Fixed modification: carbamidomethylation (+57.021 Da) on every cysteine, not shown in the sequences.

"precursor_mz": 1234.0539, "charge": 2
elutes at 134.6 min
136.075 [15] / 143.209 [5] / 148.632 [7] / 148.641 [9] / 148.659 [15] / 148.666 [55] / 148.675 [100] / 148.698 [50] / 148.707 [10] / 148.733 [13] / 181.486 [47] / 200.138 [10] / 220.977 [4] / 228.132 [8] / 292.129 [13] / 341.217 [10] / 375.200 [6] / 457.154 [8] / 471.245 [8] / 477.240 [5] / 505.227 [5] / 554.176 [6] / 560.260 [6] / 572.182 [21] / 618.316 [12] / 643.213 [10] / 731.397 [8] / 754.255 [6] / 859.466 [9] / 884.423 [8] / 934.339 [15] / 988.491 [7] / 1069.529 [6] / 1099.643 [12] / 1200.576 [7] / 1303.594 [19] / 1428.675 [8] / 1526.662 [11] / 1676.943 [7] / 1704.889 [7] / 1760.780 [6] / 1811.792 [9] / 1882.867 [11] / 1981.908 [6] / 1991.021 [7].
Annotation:
mz,ion
1303.59,b11
136.08,Y immonium
618.32,b5
341.22,y3-H2O
859.47,b7
731.40,b6
471.25,b4
988.49,b8
Peptide call: LLEDFLQEGEEPDEDDAYQVL 90%
Elemental formula: C108H159N23O43 | Theoretical neutral mass: 2466.0962 Da | Precursor neutral mass: 2466.093 Da

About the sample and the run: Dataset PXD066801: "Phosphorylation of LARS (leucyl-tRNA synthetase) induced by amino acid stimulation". The sample originates from Homo sapiens. Conditions of this sample: strain: HEK293T; material: cells; genotype: overexpression of FLAG-tagged LARS; extract: anti-FLAG affinity purification, in-gel digest of LARS band. The proteins underwent trypsin digestion. The instrument used was Orbitrap Eclipse.